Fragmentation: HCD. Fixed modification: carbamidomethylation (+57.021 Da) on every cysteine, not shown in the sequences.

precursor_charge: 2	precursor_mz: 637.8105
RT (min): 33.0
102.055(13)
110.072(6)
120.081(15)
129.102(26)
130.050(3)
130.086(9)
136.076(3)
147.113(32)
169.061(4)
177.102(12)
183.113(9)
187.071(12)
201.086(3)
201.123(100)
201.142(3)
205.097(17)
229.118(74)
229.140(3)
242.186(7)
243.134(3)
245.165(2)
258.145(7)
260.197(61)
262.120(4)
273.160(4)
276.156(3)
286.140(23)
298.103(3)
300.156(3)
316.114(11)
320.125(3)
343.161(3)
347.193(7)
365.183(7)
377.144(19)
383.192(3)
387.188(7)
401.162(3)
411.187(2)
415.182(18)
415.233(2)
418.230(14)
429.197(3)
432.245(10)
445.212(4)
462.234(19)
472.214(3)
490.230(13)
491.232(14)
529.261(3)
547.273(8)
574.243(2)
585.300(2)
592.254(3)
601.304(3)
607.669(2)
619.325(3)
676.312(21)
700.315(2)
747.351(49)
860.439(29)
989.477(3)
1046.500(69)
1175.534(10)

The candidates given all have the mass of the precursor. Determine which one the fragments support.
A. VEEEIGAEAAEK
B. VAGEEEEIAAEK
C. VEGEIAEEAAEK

C, peptide VEGEIAEEAAEK.

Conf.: 0.99
Peak assignments:
147.113	y1
276.156	y2
347.193	y3
418.230	y4
547.273	y5
676.312	y6
747.351	y7
860.439	y8
989.477	y9
1046.500	y10
1175.534	y11
229.118	b2
286.140	b3
415.182	b4
129.102	y1-H2O
130.086	y1-NH3
529.261	y5-H2O
201.123	a2
258.145	a3
387.188	a4
169.061	int. EG-H2O
187.071	int. EG
201.086	int. AE
243.134	int. EI
298.103	int. EGE-H2O
300.156	int. GEI
316.114	int. EGE
429.197	int. EGEI
102.055	imm(E)